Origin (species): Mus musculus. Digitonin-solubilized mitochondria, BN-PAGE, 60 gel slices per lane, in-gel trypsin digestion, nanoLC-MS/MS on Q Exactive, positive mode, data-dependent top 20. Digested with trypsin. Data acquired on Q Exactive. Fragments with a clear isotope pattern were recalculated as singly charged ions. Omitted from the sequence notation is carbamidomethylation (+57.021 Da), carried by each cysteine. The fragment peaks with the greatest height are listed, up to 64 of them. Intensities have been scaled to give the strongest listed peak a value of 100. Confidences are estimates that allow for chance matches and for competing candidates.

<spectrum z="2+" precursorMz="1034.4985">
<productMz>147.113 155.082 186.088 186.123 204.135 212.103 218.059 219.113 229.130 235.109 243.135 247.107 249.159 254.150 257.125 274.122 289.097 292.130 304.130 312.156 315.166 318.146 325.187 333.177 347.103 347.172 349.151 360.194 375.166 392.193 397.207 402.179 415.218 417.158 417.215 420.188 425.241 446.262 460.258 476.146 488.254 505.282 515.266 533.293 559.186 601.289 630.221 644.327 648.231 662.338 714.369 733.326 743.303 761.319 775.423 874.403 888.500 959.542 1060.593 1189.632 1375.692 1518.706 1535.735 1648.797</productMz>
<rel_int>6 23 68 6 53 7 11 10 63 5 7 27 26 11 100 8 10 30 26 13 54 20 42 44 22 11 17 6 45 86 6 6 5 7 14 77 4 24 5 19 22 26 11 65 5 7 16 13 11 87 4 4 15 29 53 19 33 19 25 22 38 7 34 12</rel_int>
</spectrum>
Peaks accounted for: 147.113 is y1 | 204.135 is y2 | 333.177 is y3 | 446.262 is y4 | 533.293 is y5 | 662.338 is y6 | 775.423 is y7 | 888.500 is y8 | 959.542 is y9 | 1060.593 is y10 | 1189.632 is y11 | 1375.692 is y13 | 1535.735 is y14 | 1648.797 is y15 | 186.088 is b3 | 257.125 is b4 | 420.188 is b5 | 186.123 is y2-H2O | 315.166 is y3-H2O | 644.327 is y6-H2O | 1518.706 is y14-NH3 | 402.179 is b5-H2O | 515.266 is b6-H2O | 229.130 is a4 | 392.193 is a5 | 218.059 is int. CG | 235.109 is int. AY | 243.135 is int. IE | 274.122 is int. IC | 292.130 is int. GAY | 347.103 is int. CGE | 415.218 is int. ETAL | 476.146 is int. CGEE
Assignment: GAGAYICGEETALIESIEGK
Chance of being right: 99%
Runners-up: none close
Calculated monoisotopic mass: 2066.9830 Da; Intensity explained: 69%; Bond coverage: 16 of 19; Taxon: Mus musculus; Neutral mass: 2066.982 Da